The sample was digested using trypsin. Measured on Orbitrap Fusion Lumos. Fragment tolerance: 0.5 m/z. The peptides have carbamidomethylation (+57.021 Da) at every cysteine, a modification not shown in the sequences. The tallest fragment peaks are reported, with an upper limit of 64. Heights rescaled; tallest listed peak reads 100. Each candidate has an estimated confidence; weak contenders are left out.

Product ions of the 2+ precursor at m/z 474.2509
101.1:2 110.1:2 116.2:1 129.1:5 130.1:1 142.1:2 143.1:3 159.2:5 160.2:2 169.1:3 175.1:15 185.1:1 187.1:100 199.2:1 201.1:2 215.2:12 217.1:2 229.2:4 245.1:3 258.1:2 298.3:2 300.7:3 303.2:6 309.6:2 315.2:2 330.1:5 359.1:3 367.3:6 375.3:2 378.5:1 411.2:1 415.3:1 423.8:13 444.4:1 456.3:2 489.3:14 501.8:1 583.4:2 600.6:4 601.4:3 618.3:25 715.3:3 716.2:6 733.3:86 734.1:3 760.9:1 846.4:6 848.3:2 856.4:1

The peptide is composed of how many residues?
Residues: 7.

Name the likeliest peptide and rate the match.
{"TLDEWKR": 0.99}

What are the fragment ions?
159.2,Imm-W
175.1,y1
187.1,a2
215.2,b2
303.2,y2
309.6,y4++
330.1,b3
367.3,y5++
423.8,y6++
489.3,y3
618.3,y4
715.3,y5-H2O
733.3,y5
846.4,y6

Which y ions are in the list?
y1, y2, y3, y4, y5 and y6.